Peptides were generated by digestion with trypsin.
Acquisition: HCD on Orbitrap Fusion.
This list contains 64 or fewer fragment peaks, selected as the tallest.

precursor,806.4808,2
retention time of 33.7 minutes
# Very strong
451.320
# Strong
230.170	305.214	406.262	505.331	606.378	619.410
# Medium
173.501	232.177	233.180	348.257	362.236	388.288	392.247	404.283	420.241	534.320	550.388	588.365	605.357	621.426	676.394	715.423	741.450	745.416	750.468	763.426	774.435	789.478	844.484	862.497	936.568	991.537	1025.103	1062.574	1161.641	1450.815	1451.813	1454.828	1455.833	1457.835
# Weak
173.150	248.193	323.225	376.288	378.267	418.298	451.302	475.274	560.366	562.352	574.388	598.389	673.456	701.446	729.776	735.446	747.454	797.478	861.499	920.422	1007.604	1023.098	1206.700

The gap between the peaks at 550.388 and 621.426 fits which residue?
Gap: 71.038 | Match: alanine (A) | Residue mass: 71.037

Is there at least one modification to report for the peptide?
Yes, the peptide is modified: a TMTpro tag on the N-terminus and a TMTpro tag on K10.

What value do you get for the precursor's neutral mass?
1610.947 Da [(m/z − 1.00728) × 2].

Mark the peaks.
451.320 (y1), 305.214 (cleaved tag), 406.262 (b1), 676.394 (b4), 991.537 (b7), 605.357 (b3), 534.320 (b2), 763.426 (b5), 550.388 (y2), 621.426 (y3), 936.568 (y6), 1062.574 (b8), 1161.641 (b9), 750.468 (y4), 862.497 (b6), 844.484 (b6-H2O), 745.416 (b5-H2O), 378.267 (a1), 797.478 (precursor-H2O^2), 1007.604 (y7), 1206.700 (y9)

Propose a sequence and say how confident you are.
- [+304.2071]-TQAASVEAVK[+304.2071], almost certain